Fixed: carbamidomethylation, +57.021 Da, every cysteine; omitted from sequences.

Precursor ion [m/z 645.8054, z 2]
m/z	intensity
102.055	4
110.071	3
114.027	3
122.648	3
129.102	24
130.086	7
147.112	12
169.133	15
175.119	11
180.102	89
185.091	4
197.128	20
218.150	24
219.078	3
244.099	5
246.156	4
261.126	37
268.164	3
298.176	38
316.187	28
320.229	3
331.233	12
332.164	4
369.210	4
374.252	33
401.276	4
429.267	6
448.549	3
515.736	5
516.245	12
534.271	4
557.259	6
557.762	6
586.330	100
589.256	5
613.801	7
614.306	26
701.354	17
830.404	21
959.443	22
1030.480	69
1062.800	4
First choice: LM[+15.9949]AEEDPDKAR 0.99
Theoretical neutral mass: 1289.5922 Da
Mass error: +3.2 ppm
Share of listed intensity explained: 52%
Cleavages seen: 9 of 10
Matched peaks:
ion	m/z
immonium E	102.055
y1	175.119
b2-CH4SO	197.128
int M[+15.9949]A	219.078
y2	246.156
b2	261.126
b3-CH4SO	268.164
b3	332.164
y3	374.252
y10-CH4SO^2	557.259
y10-CH4SO^2 13C	557.762
y5	586.330
y10^2	589.256
precursor-CH4SO^2	613.801
y6	701.354
y7	830.404
y8	959.443
y9	1030.480

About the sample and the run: The sample originates from Mytilus edulis. The sample: material: digestive gland mitochondria; extract: phosphoprotein enrichment; treatment: hypoxia-reoxygenation (10 min anoxia, 15 min reoxygenation). The digest was prepared with trypsin. Spectra from Q Exactive.